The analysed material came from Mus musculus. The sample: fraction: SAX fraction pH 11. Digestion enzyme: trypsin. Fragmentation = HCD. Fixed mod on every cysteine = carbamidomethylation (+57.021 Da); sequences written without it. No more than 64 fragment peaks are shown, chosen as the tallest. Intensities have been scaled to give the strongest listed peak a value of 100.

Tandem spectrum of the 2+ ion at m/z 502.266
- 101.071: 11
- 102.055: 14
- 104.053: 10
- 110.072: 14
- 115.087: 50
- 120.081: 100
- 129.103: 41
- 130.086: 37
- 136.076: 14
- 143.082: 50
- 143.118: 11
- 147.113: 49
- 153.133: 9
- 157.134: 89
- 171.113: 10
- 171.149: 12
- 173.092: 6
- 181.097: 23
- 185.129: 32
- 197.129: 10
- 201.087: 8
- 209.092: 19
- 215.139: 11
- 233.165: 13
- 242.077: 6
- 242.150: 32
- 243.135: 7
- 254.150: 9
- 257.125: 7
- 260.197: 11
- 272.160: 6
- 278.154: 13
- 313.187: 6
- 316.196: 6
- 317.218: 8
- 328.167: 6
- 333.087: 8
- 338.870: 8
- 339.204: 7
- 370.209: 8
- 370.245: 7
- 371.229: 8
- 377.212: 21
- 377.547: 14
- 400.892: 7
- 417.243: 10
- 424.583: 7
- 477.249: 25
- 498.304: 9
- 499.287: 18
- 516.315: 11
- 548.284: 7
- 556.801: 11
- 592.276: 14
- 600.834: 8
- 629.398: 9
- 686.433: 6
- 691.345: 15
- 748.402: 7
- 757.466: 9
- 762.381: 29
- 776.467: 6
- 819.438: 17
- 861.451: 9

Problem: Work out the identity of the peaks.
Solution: 115.09 is a(1) | 143.08 is b(1) | 147.11 is y(1) | 129.10 is y(1)-H2O | 130.09 is y(1)-NH3 | 242.15 is b(2) | 762.38 is y(7) | 477.25 is y(4) | 691.35 is y(6) | 592.28 is y(5) | 260.20 is y(2) | 861.45 is y(8) | 317.22 is y(3) | 333.09 is int DCG | 313.19 is b(3)

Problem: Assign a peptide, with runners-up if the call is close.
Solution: [Carbamyl]-VVAVDCGIK - 90%

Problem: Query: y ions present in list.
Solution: y1, y2, y3, y4, y5, y6, y7 and y8.

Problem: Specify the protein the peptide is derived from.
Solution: Carbamoyl-phosphate synthase [ammonia], mitochondrial (Cps1, Q8C196), residues 220 to 228.